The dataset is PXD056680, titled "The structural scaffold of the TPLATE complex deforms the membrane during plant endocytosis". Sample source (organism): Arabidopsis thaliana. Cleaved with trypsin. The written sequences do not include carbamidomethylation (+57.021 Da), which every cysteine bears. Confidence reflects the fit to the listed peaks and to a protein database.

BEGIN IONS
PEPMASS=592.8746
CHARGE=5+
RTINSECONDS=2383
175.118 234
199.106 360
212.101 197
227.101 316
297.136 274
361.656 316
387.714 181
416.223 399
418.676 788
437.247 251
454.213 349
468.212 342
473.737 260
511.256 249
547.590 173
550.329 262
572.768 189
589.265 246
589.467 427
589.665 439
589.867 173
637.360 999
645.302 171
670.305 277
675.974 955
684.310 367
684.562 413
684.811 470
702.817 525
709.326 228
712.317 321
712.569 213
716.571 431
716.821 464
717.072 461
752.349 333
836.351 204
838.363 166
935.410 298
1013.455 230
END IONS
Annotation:
y1+ +R: 175.118
y3+ +YV: 437.247
y4+ +I: 550.329
y5+ +S: 637.360
y6++ +H: 387.714
y7++ +G: 416.223
y8++ +D: 473.737
y11++ +VED: 645.302
y12++ +D: 702.817
y13++ +V: 752.349
y14+++ +H: 547.590
y18++: 1013.455
y18+++: 675.974
b2+ +PE: 227.101
b6++: 297.136
b7++ +E: 361.656
b8+ +N: 836.351
b8++: 418.676
b9+ +V: 935.410
b9++: 468.212
a2+: 199.106
prec-H2O^5: 589.265
prec-NH3^5: 589.467
internal-PN: 212.101
prec-NH3^5 iso1: 589.665
prec-NH3^5 iso2: 589.867
ID: PEASAHENVPNSSHVDVEDDGHSIYVR
Estimated probability: 99%
Elemental formula: C124H186N38O47
Mass error: +1.1 ppm
Matched intensity: 67%
Precursor neutral mass: 2959.337 Da